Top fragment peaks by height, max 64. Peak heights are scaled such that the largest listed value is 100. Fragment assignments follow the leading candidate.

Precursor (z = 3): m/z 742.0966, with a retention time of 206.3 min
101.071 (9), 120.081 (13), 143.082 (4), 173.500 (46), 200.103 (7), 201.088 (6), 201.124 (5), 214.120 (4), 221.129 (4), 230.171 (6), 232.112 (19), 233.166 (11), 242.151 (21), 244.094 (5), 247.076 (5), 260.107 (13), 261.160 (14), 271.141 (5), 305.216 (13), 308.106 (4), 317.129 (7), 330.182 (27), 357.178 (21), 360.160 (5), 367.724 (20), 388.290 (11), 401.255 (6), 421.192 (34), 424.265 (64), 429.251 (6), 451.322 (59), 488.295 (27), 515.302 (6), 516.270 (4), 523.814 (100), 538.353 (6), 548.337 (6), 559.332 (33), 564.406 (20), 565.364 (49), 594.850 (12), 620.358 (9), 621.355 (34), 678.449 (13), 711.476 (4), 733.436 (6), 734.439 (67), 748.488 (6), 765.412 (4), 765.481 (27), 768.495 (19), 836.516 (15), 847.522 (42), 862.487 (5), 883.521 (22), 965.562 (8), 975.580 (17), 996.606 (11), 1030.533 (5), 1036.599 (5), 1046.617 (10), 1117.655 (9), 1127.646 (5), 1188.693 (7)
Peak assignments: {"101.07": "immonium Q", "214.12": "internal AAA", "271.14": "internal QAA", "305.22": "whole tag", "451.32": "y1", "548.34": "y2-NH3", "565.36": "y2", "621.36": "b3", "678.45": "y3", "734.44": "b4", "765.48": "y4", "836.52": "y5", "847.52": "b5", "965.56": "y6", "975.58": "b6", "1036.60": "y7", "1046.62": "b7", "1117.66": "b8", "1188.69": "b9"}
Rank 1: [+304.2071]-STQLLQAAAAEASLNK[+304.2071] (confidence 99%)
Calculated monoisotopic mass: 2223.2720 Da; Precursor error: -1.8 ppm; Matched intensity: 37%; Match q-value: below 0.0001; Protein's organism: Mus musculus; Neutral mass: 2223.268 Da

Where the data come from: The origin of the sample is Mus musculus. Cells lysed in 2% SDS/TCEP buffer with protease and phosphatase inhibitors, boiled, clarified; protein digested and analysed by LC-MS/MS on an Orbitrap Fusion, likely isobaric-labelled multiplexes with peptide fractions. The digesting enzyme was trypsin. Precursors were fragmented using HCD; instrument: Orbitrap Fusion.